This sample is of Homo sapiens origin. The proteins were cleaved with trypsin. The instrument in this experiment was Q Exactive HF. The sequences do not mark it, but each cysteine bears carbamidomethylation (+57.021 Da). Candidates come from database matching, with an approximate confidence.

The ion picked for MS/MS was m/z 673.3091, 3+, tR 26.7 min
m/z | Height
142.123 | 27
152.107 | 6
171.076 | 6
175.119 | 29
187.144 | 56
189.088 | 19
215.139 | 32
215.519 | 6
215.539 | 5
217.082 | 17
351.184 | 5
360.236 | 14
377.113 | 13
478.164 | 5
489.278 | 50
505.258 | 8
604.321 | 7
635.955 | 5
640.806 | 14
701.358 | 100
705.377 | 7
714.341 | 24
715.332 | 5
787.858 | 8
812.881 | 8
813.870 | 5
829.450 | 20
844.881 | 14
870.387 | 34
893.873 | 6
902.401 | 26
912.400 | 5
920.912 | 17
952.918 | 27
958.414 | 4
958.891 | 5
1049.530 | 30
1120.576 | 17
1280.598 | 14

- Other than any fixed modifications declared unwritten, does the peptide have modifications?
  Yes, specifically oxidation on M5.

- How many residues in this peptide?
  Its length is 17 residues.

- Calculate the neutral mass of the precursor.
  Mass (neutral) 2016.905 Da, computed as (m/z − 1.00728) × 3.

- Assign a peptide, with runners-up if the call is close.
  ITDNM(ox)FCAGYKPDEGKR
Match confidence: 0.99

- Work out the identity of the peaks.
  175.119 -> y1; 187.144 -> a2; 189.088 -> internal-TD-CO; 215.139 -> b2; 217.082 -> internal-TD; 351.184 -> y6++; 360.236 -> y3; 377.113 -> internal-DNM(ox); 478.164 -> internal-TDNM(ox); 489.278 -> y4; 640.806 -> y11++; 701.358 -> y6; 714.341 -> y12++; 787.858 -> y13++; 812.881 -> y14-CH4SO++; 829.450 -> y7; 844.881 -> y14++; 893.873 -> y15-NH3++; 902.401 -> y15++; 952.918 -> y16++; 1049.530 -> y9; 1120.576 -> y10; 1280.598 -> y11